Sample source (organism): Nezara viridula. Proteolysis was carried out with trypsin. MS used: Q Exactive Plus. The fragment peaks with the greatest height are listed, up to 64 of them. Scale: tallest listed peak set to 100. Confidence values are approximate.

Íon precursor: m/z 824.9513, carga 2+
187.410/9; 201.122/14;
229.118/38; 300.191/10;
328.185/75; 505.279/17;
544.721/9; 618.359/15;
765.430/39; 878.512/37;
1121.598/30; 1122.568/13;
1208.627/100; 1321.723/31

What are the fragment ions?
- 505.279: y4
- 618.359: y5
- 765.430: y6
- 878.512: y7
- 1121.598: y9
- 1208.627: y10
- 1321.723: y11
- 229.118: b2
- 328.185: b3
- 201.122: a2
- 300.191: a3

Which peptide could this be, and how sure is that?
1. LDVLSNELFINMLK: 0.99

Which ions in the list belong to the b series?
b2 and b3.